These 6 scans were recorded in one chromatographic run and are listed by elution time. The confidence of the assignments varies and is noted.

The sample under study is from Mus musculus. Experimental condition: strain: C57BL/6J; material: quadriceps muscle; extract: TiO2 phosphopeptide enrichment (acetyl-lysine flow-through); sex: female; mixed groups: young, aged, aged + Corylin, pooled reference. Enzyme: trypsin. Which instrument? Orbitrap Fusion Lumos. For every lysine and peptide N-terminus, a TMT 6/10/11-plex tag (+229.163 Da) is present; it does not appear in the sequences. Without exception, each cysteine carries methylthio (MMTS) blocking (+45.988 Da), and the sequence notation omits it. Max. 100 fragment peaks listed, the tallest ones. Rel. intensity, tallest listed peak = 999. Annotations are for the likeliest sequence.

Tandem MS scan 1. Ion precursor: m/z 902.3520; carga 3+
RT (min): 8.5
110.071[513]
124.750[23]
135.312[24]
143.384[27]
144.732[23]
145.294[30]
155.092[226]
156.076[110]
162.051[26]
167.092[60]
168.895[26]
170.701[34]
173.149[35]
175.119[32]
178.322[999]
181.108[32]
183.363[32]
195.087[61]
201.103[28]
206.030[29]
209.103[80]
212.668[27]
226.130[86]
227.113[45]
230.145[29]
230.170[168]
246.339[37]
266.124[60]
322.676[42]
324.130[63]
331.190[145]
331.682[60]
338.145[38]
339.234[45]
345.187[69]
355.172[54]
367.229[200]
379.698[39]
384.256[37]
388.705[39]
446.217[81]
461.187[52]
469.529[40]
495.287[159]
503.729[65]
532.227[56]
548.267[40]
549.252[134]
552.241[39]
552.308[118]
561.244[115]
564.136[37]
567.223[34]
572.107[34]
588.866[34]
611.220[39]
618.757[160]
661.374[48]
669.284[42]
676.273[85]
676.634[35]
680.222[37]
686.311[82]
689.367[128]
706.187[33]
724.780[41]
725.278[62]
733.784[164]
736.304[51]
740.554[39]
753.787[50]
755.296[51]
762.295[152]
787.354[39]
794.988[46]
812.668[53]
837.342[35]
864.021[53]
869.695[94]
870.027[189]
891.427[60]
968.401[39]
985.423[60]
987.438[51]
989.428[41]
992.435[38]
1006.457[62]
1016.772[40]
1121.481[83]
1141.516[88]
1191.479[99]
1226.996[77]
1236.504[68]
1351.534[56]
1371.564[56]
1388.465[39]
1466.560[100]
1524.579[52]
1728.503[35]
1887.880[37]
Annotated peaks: 110.071 [Imm-H], 156.076 [y1], 167.092 [int(GH-CO)], 195.087 [int(GH)], 209.103 [y2-H2O], 227.113 [y2], 230.170 [intact tag], 266.124 [int(HQ)], 324.130 [int(EHG)], 338.145 [y3-NH3], 339.234 [a1], 345.187 [b4++], 355.172 [y3], 367.229 [b1], 379.698 [b5-H2O++], 388.705 [b5++], 446.217 [b6++], 461.187 [int(EHGH)], 495.287 [b2], 503.729 [b7++], 532.227 [y5-NH3], 549.252 [y5], 552.241 [b8-H2O++], 552.308 [b3], 561.244 [b8++], 618.757 [b9++], 661.374 [a4], 669.284 [y6-NH3], 676.273 [b10++], 686.311 [y6], 689.367 [b4], 724.780 [b11-H2O++], 725.278 [b11-H2O++ isotope], 733.784 [b11++], 753.787 [b12-NH3++], 762.295 [b12++], 869.695 [parent-H3PO4+++], 870.027 [parent-H3PO4+++ isotope], 891.427 [b6], 985.423 [y9-H3PO4], 989.428 [b7-NH3], 1006.457 [b7], 1121.481 [b8], 1141.516 [y11-H3PO4], 1236.504 [b9], 1351.534 [b10], 1371.564 [y13-H3PO4], 1466.560 [b11]
Peptide call: HQGHSDDDDDDGVS[+79.9663]TEHGHQAH (60%); else HQGHSDDDDDDGVST[+79.9663]EHGHQAH (40%)
Precursor neutral mass: 2704.034 Da

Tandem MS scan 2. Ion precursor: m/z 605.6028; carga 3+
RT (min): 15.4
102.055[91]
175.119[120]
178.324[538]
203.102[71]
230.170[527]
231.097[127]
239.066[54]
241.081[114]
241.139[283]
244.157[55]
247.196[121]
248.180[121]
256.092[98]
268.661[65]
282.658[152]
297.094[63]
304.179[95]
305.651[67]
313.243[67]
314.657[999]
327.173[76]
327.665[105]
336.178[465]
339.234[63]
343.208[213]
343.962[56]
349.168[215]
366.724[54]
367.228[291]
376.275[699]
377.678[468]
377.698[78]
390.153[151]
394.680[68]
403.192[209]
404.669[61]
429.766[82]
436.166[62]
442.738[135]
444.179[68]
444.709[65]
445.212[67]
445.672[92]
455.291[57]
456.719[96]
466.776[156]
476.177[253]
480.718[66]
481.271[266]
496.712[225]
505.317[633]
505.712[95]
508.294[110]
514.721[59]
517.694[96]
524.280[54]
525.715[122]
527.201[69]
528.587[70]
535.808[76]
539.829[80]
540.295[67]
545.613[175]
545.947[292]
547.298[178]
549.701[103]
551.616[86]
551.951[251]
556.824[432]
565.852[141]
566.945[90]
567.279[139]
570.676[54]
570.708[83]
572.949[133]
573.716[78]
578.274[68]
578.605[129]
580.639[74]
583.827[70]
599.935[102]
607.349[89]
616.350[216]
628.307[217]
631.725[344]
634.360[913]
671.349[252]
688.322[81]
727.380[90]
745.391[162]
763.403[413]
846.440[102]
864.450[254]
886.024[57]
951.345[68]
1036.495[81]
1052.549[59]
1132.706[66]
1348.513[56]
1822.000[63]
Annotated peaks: 102.055 [Imm-E], 230.170 [intact tag], 241.139 [b2++], 244.157 [y2-H2O++], 305.651 [b3-H2O++], 314.657 [b3++], 339.234 [a1], 367.228 [b1], 376.275 [y1], 481.271 [b2], 505.317 [y2], 616.350 [y3-H2O], 628.307 [b3], 634.360 [y3], 745.391 [y4-H2O], 763.403 [y4], 846.440 [y5-H2O], 864.450 [y5], 1036.495 [y7]
Peptide call: HNM[+15.9949]CGDTEEEK as its M+2 isotope (99%)
Calculated monoisotopic mass: 1811.7894 Da
Intensity explained: 38%
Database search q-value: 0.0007
Precursor neutral mass: 1813.787 Da (M+2 peak)

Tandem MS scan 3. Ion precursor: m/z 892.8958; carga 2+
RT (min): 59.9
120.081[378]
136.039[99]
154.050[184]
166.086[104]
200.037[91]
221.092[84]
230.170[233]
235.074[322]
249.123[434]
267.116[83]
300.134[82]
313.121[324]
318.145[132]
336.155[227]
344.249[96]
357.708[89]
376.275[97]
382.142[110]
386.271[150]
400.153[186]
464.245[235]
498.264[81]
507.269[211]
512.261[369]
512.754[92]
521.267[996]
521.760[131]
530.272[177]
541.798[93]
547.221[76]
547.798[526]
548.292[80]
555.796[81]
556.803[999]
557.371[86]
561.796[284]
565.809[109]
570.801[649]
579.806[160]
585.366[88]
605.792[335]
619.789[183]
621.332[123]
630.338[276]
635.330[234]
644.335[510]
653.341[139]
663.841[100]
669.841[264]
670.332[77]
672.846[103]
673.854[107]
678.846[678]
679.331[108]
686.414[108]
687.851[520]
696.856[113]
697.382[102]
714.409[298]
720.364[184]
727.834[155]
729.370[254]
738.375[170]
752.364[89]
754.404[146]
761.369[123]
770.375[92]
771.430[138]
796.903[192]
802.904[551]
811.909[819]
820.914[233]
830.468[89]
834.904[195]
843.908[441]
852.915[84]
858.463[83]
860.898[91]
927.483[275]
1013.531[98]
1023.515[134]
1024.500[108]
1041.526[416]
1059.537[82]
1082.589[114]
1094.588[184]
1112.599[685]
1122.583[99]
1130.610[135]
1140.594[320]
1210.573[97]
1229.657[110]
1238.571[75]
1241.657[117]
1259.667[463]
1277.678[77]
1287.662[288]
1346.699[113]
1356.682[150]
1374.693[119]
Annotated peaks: 120.081 [Imm-F], 166.086 [y1], 230.170 [intact tag], 249.123 [y2-CH4SO], 313.121 [y2], 336.155 [y3-CH4SO], 382.142 [y3-H2O], 386.271 [b1], 400.153 [y3], 464.245 [b8-H3PO4++], 521.267 [b9-H3PO4++], 547.221 [y4], 557.371 [a4], 570.801 [b10-H3PO4++], 585.366 [b4], 619.789 [b10++], 644.335 [b11-H3PO4++], 686.414 [a5], 687.851 [b12-H3PO4++], 697.382 [b5-NH3], 714.409 [b5], 727.834 [b12-H2O++], 754.404 [b6-NH3], 761.369 [b13-H3PO4++], 771.430 [b6], 830.468 [a7], 843.908 [parent-H3PO4++], 858.463 [b7], 860.898 [parent-CH4SO++], 927.483 [b8-H3PO4], 1041.526 [b9-H3PO4], 1140.594 [b10-H3PO4], 1210.573 [a10], 1238.571 [b10], 1287.662 [b11-H3PO4], 1374.693 [b12-H3PO4]
Peptide call: RAGAEGSS[+79.9663]NVFSM[+15.9949]F (95%)
Calculated monoisotopic mass: 1783.7803 Da
Intensity explained: 41%
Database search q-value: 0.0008
Precursor neutral mass: 1783.777 Da
Cleavage: one end was not made by the enzyme

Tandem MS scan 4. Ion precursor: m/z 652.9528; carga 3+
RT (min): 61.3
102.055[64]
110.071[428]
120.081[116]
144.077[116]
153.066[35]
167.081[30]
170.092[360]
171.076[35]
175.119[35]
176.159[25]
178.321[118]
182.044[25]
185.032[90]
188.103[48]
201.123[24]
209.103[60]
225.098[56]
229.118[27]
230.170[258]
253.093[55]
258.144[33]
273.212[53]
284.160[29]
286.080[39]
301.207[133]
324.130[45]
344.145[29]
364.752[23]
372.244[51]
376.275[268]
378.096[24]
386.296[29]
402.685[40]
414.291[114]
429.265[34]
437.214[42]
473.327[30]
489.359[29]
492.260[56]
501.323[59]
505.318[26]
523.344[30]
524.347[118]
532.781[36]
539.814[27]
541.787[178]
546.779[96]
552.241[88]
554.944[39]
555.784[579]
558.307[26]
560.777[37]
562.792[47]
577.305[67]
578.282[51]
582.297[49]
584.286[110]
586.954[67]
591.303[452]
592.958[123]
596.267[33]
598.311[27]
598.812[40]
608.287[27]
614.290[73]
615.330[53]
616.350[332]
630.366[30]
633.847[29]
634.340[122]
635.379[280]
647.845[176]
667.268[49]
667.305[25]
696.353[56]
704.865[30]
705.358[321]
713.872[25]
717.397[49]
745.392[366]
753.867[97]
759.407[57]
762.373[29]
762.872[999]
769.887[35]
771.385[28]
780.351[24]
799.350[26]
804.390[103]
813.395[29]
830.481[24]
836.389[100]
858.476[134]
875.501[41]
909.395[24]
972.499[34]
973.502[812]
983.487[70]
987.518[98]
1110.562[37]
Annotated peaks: 102.055 [Imm-E], 110.071 [Imm-H], 230.170 [intact tag], 273.212 [a1], 301.207 [b1], 324.130 [int(DHA)], 386.296 [a2], 414.291 [b2], 437.214 [int(LDHA)], 473.327 [a3], 501.323 [b3], 546.779 [b8-H2O++], 555.784 [b8++], 582.297 [b9-H2O++], 591.303 [b9++], 616.350 [b4], 647.845 [b10++], 696.353 [b11-NH3++], 704.865 [b11++], 717.397 [a5], 745.392 [b5], 753.867 [b12-NH3++], 762.373 [b12++], 830.481 [a6], 858.476 [b6], 973.502 [b7], 1110.562 [b8]
Peptide call: AISDELDHALNDM[+15.9949]T[+79.9663]S (95%)
Calculated monoisotopic mass: 1955.8386 Da
Intensity explained: 44%
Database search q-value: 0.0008
Precursor neutral mass: 1955.837 Da
Cleavage: one end was not made by the enzyme

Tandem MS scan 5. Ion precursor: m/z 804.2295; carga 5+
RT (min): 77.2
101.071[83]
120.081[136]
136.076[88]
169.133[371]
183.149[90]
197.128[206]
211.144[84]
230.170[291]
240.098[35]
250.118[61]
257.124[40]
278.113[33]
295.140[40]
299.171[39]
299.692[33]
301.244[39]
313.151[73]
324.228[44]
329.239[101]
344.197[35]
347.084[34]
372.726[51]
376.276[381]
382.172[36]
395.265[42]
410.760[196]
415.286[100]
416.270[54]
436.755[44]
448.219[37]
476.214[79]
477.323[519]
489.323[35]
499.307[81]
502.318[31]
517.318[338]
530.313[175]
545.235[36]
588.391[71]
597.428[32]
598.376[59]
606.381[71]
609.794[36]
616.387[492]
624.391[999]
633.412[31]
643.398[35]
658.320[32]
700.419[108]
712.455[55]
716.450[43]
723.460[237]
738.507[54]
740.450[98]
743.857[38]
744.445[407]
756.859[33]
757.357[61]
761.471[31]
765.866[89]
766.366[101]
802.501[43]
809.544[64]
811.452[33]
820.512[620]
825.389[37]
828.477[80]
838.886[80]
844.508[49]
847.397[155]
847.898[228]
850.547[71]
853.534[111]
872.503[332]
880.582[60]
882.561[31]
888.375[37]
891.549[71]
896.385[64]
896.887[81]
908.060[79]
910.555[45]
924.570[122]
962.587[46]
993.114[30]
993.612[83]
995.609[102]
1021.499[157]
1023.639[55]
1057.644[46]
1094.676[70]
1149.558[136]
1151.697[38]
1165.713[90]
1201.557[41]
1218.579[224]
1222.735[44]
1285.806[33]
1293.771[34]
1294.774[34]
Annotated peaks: 101.071 [Imm-Q], 120.081 [Imm-F], 136.076 [Imm-Y], 169.133 [int(PV-CO)], 183.149 [int(PI-CO)], 197.128 [int(PV)], 211.144 [int(PI)], 230.170 [intact tag], 250.118 [int(NY-CO)], 257.124 [int(QQ)], 278.113 [int(NY)], 295.140 [int(PTN-H2O)], 299.171 [int(LQG)], 301.244 [a1], 313.151 [int(PTN)], 324.228 [int(PII)], 329.239 [b1], 344.197 [int(PVF)], 376.276 [y1], 395.265 [int(PIIA)], 410.760 [y5++], 415.286 [int(GK)], 416.270 [b2], 476.214 [int(PTNY)], 477.323 [y2], 489.323 [a3], 499.307 [b3-H2O], 517.318 [b3], 530.313 [int(N[+0.9840]GK)], 588.391 [a4], 598.376 [b4-H2O], 606.381 [y3-H2O], 616.387 [b4], 624.391 [y3], 643.398 [int(LN[+0.9840]GK)], 716.450 [a5], 723.460 [y4], 744.445 [b5], 802.501 [y5-H2O], 820.512 [y5], 844.508 [a6], 850.547 [y12++], 872.503 [b6], 891.549 [y6], 908.060 [y13++], 962.587 [y7], 993.114 [y15++], 1021.499 [b7], 1149.558 [b8], 1218.579 [b9-H3PO4], 1285.806 [y10]
Peptide call: VSTVQQCQS[+79.9663]PTNYLQGLN[+0.9840]GKPIIAAPVFTK (90%)
Calculated monoisotopic mass: 4016.1125 Da
Intensity explained: 73%
Precursor neutral mass: 4016.111 Da

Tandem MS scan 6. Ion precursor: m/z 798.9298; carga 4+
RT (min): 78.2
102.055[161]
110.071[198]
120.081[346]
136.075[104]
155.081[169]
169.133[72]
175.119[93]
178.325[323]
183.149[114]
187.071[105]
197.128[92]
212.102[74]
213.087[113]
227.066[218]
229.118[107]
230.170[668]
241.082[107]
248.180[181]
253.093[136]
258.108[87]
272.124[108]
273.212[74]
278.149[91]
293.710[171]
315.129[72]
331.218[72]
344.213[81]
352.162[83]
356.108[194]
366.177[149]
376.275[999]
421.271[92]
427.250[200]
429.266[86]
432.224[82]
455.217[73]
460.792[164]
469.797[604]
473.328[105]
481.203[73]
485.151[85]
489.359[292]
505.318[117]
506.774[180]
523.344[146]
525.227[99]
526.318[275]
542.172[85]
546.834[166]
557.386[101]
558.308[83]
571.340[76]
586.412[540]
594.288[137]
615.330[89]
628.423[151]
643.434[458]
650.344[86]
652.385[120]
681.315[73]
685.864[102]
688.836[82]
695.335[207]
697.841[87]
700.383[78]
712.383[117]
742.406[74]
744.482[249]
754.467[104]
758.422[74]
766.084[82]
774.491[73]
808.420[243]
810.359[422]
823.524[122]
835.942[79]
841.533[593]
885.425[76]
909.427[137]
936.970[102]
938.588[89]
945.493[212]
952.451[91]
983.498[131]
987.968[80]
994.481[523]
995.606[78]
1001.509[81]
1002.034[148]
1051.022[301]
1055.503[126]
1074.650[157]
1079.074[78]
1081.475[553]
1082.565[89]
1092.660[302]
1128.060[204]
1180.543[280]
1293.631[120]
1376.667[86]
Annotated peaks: 102.055 [Imm-E], 110.071 [Imm-H], 155.081 [int(PG)], 187.071 [int(GE)], 229.118 [int(EV)], 230.170 [intact tag], 253.093 [int(HD)], 272.124 [int(VGD)], 293.710 [y3++], 344.213 [b1], 352.162 [int(VHD)], 366.177 [int(Q[+0.9840]VH)], 376.275 [y1], 421.271 [y6++], 427.250 [b2-H3PO4], 460.792 [y7-H2O++], 469.797 [y7++], 481.203 [int(Q[+0.9840]VHD)], 489.359 [y2], 525.227 [b2], 526.318 [b3-H3PO4], 546.834 [y9++], 586.412 [y3], 643.434 [y4], 681.315 [b4], 712.383 [b5-H3PO4], 744.482 [y5], 810.359 [b5], 823.524 [y6-H2O], 841.533 [y6], 909.427 [b6], 936.970 [b15++], 938.588 [y7], 945.493 [b16-H3PO4++], 983.498 [b8-H3PO4], 994.481 [b16++], 995.606 [y8], 1002.034 [b17-H3PO4++], 1051.022 [b17++], 1074.650 [y9-H2O], 1079.074 [b19-H3PO4++], 1081.475 [b8], 1082.565 [b9-H3PO4], 1092.660 [y9], 1128.060 [b19++], 1180.543 [b9], 1293.631 [b10], 1376.667 [b11-H2O]
Peptide call: NT[+79.9663]VGEVGDVITIQ[+0.9840]VHDIPGPPTGPIK (90%)
Calculated monoisotopic mass: 3191.6885 Da
Intensity explained: 65%
Precursor neutral mass: 3191.690 Da